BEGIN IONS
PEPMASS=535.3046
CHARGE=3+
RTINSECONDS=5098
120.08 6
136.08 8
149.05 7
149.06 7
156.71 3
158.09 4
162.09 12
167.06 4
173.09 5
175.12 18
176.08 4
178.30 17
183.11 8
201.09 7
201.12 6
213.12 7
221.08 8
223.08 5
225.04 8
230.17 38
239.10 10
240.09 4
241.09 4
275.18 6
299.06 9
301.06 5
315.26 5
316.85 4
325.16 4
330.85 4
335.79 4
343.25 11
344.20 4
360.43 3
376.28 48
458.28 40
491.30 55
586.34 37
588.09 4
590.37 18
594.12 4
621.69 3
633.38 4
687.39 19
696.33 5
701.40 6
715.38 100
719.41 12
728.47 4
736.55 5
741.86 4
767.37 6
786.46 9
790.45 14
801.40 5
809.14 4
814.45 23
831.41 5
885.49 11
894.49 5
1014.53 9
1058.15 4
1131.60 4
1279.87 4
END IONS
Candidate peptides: {"(+229.16)-LDQEVAEVDK(+229.16)": "99%"}
Mods: a TMT 6/10/11-plex tag on the N-terminus and a TMT 6/10/11-plex tag on K10; Molecular formula: C64[13C]8H120N14[15N]2O24; Error: +3.1 ppm; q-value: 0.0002; Protein: Tumor susceptibility gene 101 protein (Tsg101, Q61187); Protein positions: 278-287; Species: Mus musculus
Interpreted peaks: 715.38 = b4; 491.30 = y2; 376.28 = y1; 458.28 = b2; 230.17 = cleaved tag; 586.34 = b3; 814.45 = b5; 687.39 = a4; 590.37 = y3; 790.45 = y5; 719.41 = y4; 343.25 = b1; 885.49 = b6; 786.46 = a5; 1014.53 = b7; 201.09 = int(AE); 701.40 = y4-H2O; 173.09 = int(AE-CO); 315.26 = a1

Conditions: Origin (species): Mus musculus. The sample: material: spinal cord, Triton X-100 insoluble fraction; extract: 0.5% Triton X-100 insoluble fraction. Proteins were digested with trypsin. MS/MS acquired on Orbitrap Fusion Lumos.